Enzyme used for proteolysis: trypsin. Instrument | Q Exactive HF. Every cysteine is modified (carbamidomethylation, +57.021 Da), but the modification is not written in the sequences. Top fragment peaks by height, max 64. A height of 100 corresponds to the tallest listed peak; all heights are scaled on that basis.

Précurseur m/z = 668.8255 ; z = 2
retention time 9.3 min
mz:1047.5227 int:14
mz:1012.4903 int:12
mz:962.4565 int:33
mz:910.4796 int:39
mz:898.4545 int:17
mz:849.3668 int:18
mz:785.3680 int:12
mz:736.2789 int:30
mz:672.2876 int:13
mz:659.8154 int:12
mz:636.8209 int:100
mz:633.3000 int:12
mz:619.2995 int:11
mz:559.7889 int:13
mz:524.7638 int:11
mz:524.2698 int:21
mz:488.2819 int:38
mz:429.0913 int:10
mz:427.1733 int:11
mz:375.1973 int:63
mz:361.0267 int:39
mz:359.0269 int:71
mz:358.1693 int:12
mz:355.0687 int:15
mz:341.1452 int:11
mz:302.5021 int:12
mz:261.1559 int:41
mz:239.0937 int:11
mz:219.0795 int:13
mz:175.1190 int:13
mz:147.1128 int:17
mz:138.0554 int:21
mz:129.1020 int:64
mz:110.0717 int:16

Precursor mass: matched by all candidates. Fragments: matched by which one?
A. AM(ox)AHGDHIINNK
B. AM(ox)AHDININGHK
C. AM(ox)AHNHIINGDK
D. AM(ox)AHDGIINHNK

Choice A, AM(ox)AHGDHIINNK. b and y ions matched: 14 for A, 8 for B, 8 for C and 9 for D.

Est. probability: 99%
Fragment ions: 110.07 H immonium, 129.10 y1-H2O, 147.11 y1, 219.08 b2, 261.16 y2, 358.17 y3-NH3, 375.20 y3, 427.17 b4, 488.28 y4, 524.27 y9++, 559.79 y10++, 633.30 y11++, 636.82 prec-CH4SO++, 659.82 prec-H2O++, 672.29 b7-CH4SO, 736.28 b7, 785.37 b8-CH4SO, 849.37 b8, 898.45 b9-CH4SO, 910.48 y8, 962.46 b9, 1012.49 b10-CH4SO, 1047.52 y9